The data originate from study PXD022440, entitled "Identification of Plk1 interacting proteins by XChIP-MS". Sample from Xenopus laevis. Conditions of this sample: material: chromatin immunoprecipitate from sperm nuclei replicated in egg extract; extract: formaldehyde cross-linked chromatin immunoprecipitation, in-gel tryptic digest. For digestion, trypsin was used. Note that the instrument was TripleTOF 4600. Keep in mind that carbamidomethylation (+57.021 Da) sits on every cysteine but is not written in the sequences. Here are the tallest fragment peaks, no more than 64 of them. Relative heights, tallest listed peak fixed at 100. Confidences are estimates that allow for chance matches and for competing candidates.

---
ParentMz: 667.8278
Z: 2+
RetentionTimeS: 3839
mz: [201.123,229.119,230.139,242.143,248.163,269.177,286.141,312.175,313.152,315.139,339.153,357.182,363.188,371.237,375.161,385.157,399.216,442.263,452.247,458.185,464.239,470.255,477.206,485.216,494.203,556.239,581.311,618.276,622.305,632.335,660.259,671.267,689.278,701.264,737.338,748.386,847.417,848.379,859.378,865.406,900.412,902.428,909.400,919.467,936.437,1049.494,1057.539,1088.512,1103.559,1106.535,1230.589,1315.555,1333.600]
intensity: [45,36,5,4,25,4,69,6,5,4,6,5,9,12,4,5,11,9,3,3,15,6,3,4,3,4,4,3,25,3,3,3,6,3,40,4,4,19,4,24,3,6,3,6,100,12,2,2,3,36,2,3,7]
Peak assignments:
y(2) +TK 248.163
y(3) +D 363.188
y(4) +T 464.239
y(6) +SA 622.305
y(7) +D 737.338
y(8) +Q 865.406
y(9) +A 936.437
y(10) +L 1049.494
y(11) +G 1106.535
b(2) +DL 229.119
b(3) +G 286.141
b(5) +LA 470.255
y(8)-NH3 848.379
y(11)-H2O 1088.512
b(5)-H2O 452.247
a(2) 201.123
Best match: DLGLAQDSATDTK (almost certain)
PTMs: none | Monoisotopic mass: 1333.6361 Da | Matched intensity: 73% | Backbone bonds with an ion: 9 of 12 | Residues whose order the peaks leave open: D1-L2, S8-A9, T12-K13